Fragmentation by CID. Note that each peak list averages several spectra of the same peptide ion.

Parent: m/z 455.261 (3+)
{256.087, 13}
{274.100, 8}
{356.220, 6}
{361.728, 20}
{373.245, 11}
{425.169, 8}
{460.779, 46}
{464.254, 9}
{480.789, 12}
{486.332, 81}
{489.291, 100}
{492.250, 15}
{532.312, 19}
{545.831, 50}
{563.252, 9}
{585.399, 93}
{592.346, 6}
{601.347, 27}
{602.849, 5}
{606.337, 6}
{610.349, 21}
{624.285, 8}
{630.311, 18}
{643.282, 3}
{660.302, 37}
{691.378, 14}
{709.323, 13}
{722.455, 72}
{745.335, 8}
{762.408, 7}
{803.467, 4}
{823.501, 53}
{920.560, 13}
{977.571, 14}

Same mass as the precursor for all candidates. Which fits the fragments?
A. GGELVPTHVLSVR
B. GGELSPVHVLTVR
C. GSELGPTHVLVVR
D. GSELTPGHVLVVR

C: GSELGPTHVLVVR.

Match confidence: 0.99
What each peak is: 256.087 b3-H2O; 274.100 b3; 356.220 y3-NH3; 361.728 y6++; 373.245 y3; 460.779 y8++; 486.332 y4; 489.291 y9++; 545.831 y10++; 585.399 y5; 601.347 y11-H2O++; 610.349 y11++; 624.285 b7-H2O; 722.455 y6; 823.501 y7; 920.560 y8; 977.571 y9